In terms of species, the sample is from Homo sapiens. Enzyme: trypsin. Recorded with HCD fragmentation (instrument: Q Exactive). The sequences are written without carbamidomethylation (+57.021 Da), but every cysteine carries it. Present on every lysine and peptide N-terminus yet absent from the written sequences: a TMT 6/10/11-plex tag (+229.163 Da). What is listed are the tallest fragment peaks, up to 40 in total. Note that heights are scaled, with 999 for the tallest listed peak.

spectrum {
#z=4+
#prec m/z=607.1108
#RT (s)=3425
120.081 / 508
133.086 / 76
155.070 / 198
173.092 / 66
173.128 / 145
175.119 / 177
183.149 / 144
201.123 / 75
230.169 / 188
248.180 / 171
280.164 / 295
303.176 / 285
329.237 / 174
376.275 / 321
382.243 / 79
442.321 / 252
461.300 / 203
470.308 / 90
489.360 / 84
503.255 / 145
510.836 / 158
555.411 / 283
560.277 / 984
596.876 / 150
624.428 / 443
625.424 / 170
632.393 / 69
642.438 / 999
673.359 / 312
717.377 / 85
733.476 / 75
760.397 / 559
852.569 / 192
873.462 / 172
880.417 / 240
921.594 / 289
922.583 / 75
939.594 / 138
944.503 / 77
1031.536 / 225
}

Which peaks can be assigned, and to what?
| m/z | ion |
|---|---|
| 175.119 | y1 +R |
| 303.176 | y2 +Q |
| 503.255 | y4 +AE |
| 560.277 | y5 +G |
| 673.359 | y6 +L |
| 760.397 | y7 +S |
| 873.462 | y8 +L |
| 944.503 | y9 +A |
| 1031.536 | y10 +S |
| 329.237 | b1 +V |
| 442.321 | b2 +L |
| 555.411 | b3 +L |
| 642.438 | b4 +S |
| 852.569 | b6 +PL |
| 939.594 | b7 +S |
| 624.428 | b4-18 |
| 921.594 | b7-18 |
| 173.092 | internal-AT |
| 173.128 | internal-LS-28 |
| 201.123 | internal-LS |
| 230.169 | whole tag |

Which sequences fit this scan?
1) VLLSPLSVATALSALSLGAEQR	0.99